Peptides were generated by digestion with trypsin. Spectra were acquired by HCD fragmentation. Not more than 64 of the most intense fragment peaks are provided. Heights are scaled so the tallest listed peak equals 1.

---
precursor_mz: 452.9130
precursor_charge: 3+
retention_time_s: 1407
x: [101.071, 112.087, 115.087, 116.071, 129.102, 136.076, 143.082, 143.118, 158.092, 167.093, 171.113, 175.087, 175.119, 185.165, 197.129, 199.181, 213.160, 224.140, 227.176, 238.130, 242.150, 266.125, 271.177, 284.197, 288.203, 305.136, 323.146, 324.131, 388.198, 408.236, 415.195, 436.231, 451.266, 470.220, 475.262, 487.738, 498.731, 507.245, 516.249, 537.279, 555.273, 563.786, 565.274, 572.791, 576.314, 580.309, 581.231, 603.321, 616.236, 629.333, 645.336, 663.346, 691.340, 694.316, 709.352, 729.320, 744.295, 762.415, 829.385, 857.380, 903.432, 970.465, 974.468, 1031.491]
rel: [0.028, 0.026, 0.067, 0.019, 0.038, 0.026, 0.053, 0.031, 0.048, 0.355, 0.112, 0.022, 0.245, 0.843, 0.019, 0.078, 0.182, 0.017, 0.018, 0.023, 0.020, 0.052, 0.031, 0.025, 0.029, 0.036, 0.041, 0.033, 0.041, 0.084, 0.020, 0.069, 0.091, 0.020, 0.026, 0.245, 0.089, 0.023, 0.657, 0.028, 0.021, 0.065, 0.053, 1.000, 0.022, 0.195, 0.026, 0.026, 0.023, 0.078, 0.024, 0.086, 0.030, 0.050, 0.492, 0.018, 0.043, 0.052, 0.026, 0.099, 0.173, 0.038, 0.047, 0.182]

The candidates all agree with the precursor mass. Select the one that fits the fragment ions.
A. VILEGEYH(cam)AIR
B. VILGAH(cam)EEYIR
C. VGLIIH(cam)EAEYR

B fits best. The number of matched b and y ions is 7 for A, 13 for B and 4 for C.

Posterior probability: 90%
Peak labels: 112.087 [immonium R-17], 136.076 [immonium Y], 143.118 [int. LG-28], 158.092 [y1-17], 171.113 [int. LG], 175.119 [y1], 185.165 [a2], 199.181 [int. IL-28], 213.160 [b2], 227.176 [int. IL], 238.130 [int. AH(cam)-28], 242.150 [int. LGA], 266.125 [int. AH(cam)], 271.177 [y2-17], 284.197 [int. ILG], 288.203 [y2], 323.146 [int. GAH(cam)], 324.131 [int. H(cam)E], 436.231 [int. LGAH(cam)], 451.266 [y3], 487.738 [y7^2], 507.245 [y8-18^2], 516.249 [y8^2], 563.786 [y9-18^2], 572.791 [y9^2], 580.309 [y4], 616.236 [int. H(cam)EEY], 629.333 [y10^2], 691.340 [y5-18], 709.352 [y5], 903.432 [y6], 974.468 [y7], 1031.491 [y8]